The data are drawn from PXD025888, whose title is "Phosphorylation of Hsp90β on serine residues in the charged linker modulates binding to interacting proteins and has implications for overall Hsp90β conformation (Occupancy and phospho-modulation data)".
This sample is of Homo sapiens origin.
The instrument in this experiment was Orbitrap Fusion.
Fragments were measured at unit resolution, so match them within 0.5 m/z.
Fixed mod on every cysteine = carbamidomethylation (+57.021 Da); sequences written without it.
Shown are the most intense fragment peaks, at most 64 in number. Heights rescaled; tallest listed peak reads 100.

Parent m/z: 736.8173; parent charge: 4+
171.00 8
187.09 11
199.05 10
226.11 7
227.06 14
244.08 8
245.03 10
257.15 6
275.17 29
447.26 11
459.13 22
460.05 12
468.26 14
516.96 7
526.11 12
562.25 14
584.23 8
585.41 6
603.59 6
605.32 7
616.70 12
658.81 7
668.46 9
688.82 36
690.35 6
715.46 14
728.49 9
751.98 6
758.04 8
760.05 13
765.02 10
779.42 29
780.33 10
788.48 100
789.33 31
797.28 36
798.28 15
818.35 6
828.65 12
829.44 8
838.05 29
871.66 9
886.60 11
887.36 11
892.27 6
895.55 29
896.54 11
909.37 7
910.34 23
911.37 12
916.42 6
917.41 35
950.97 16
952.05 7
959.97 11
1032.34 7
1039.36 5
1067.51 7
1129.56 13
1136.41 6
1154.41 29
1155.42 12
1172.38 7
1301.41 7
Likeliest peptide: ESEDKPEIEDVGS[Phospho]DEEEEKKDGDKK - 99%
Modifications: phosphorylation on S13; Explained intensity: 36%; Bond coverage: 7 of 24; Protein: Heat shock protein HSP 90-alpha (HSP90AA1, P07900); Residues: 251-275; Order taken from the database: E1-D10, V11-E15, G22-D23
Peak annotations: {"199.05": "b2-H2O+", "257.15": "y2-H2O+", "275.17": "y2+", "447.26": "y4+", "562.25": "y5+", "603.59": "y10++", "690.35": "y6+", "760.05": "y13-H3PO4++", "788.48": "y14-H3PO4++", "818.35": "y7+", "895.55": "y16-H3PO4++", "910.34": "b8-H2O+ or y23+++", "959.97": "y17-H3PO4++", "1039.36": "b9-H2O+", "1129.56": "y20-H3PO4++", "1154.41": "b10-H2O+", "1155.42": "b10-H2O+ 13C", "1172.38": "b10+"}